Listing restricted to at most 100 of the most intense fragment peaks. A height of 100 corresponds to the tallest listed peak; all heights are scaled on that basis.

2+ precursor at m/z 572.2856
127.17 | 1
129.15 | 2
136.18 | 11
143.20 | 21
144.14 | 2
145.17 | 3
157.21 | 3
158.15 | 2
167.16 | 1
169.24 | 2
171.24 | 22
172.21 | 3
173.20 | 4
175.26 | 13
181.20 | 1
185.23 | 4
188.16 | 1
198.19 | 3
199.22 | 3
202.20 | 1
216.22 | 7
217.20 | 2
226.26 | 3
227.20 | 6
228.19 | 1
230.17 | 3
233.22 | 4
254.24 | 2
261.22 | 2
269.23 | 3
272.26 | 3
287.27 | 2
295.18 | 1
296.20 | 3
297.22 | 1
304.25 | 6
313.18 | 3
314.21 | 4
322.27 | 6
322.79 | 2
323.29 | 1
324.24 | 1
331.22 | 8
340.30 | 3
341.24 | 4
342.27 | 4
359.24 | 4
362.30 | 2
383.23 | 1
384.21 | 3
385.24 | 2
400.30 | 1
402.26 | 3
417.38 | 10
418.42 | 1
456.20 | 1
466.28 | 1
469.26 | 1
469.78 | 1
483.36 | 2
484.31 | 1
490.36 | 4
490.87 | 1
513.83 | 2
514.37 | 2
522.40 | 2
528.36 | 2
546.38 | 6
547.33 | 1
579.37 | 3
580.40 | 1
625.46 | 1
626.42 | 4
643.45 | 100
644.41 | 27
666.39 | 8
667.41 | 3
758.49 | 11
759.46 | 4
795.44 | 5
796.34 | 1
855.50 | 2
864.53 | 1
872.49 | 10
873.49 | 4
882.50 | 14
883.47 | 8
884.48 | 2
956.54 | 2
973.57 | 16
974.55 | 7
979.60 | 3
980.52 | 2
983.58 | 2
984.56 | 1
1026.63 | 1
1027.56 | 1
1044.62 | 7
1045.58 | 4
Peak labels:
175.26  y1
304.25  y2
417.38  y3
546.38  y4
643.45  y5
322.27  y5(2+)
758.49  y6
872.49  y7
973.57  y8
1044.62  y9
171.24  b2
272.26  b3
157.21  y1-H2O
528.36  y4-H2O
626.42  y5-NH3
956.54  y8-NH3
143.20  a2
418.42  y3 M+1
547.33  y4 M+1
644.41  y5 M+1
759.46  y6 M+1
873.49  y7 M+1
974.55  y8 M+1
1045.58  y9 M+1
Candidate: VATNDPEIER (0.99)
Modifications: none
Molecular formula: C47H78N14O19
Mass error: -0.1 ppm
Intensity explained: 58%
Backbone bonds with an ion: 9 of 9
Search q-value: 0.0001
Taxon: Apis mellifera
Order taken from the database: none

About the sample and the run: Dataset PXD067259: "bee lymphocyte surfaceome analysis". The origin of the sample is Apis mellifera. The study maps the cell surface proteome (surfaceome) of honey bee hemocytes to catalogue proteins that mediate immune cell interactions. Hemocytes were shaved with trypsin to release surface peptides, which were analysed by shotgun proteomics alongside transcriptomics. Conditions of this sample: material: hemocytes; extract: cell-surface tryptic shaving peptides. Peptides were generated by digestion with trypsin. Instrument = Orbitrap Exploris 240; fragmentation = HCD. Low-resolution MS/MS; allow 0.5 m/z on fragment masses.